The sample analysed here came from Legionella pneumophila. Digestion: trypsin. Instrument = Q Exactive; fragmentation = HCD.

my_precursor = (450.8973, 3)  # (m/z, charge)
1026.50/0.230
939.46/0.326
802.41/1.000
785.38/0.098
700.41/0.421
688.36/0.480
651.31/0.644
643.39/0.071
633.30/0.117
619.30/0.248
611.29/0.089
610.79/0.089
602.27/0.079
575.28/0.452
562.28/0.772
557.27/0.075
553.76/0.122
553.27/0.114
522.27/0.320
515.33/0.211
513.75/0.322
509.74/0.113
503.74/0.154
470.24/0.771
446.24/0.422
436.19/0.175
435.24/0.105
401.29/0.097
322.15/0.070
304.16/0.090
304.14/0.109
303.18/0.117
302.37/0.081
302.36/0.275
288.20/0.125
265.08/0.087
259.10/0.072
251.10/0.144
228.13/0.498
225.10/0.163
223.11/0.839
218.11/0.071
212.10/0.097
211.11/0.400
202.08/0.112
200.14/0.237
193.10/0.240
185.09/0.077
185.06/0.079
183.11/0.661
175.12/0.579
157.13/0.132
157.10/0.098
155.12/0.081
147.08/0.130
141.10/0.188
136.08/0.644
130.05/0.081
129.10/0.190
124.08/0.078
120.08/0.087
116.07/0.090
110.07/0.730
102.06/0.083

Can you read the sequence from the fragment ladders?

The precursor has m/z 450.8973 and charge 3+, which gives a neutral mass of 1349.670 Da.

From the C-terminus, the y series, with water plus one proton (19.018) as its origin:
y1 175.12: +156.10 = R
y2 303.18: +128.06 = Q
y3 446.24: +143.06 = E(+14.02)
y4 575.28: +129.04 = E
y5 688.36: +113.08 = L/I
y6 802.41: +114.05 = N
y7 939.46: +137.05 = H
y8 1026.50: +87.04 = S
End of the y ladder to MH+: 324.18 = residues not identified by this step

Sequence with mass gaps: <gap 324.18>SHNLEE[Methyl]QR. Each L may be isoleucine.

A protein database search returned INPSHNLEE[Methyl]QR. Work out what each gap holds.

324.18 Da is INP, whose residues add up to 324.180.
The peptide's calculated mass is 1349.669 Da.

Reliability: 0.90
Peak labels: 102.06 (immonium E), 110.07 (immonium H), 157.10 (internal-PS-CO), 175.12 (y1), 185.09 (internal-PS), 200.14 (a2), 211.11 (b2-NH3), 212.10 (internal-NP), 225.10 (internal-SH), 228.13 (b2), 303.18 (y2), 304.14 (internal-PSH-H2O), 322.15 (internal-PSH), 436.19 (internal-NPSH), 446.24 (y3), 470.24 (y7^2), 513.75 (y8^2), 553.27 (y9-H2O^2), 553.76 (y9-NH3^2), 557.27 (y4-H2O), 562.28 (y9^2), 575.28 (y4), 610.79 (y10-NH3^2), 611.29 (y10-NH3^2 isotope), 619.30 (y10^2), 688.36 (y5), 785.38 (y6-NH3), 802.41 (y6), 939.46 (y7), 1026.50 (y8)